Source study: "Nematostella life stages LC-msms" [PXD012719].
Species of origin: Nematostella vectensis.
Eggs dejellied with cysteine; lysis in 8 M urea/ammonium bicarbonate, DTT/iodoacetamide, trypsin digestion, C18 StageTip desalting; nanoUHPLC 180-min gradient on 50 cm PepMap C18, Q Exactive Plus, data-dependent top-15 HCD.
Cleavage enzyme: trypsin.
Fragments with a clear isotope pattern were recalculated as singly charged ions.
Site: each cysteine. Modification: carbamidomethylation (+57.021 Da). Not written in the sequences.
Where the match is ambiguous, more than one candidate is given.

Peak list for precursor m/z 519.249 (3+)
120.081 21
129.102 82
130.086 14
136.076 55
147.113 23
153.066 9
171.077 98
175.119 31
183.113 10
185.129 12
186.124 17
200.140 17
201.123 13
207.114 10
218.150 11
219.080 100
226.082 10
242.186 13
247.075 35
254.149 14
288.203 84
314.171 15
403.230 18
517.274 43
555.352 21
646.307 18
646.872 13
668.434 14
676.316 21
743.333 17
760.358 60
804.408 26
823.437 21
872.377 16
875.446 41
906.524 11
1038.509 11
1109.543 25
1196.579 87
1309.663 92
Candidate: DMLSAYAKEEEAAK, probability 99%
Explained intensity: 52%; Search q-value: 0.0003; From protein: Ribosomal protein L19 (NEMVEDRAFT_v1g248539, A7T1P0); Location: 183-196; Species: Nematostella vectensis; Neutral mass: 1554.725 Da; Residues the ladder does not order: D1-M2, E9-A12
Explained peaks:
m/z 219.080: a2
m/z 1309.663: y12
m/z 1196.579: y11
m/z 129.102: y1-H2O
m/z 136.076: immonium Y
m/z 875.446: y8
m/z 247.075: b2
m/z 804.408: y7
m/z 1109.543: y10
m/z 147.113: y1
m/z 676.316: y6
m/z 200.140: y2-H2O
m/z 130.086: y1-NH3
m/z 201.123: y2-NH3
m/z 218.150: y2
m/z 1038.509: y9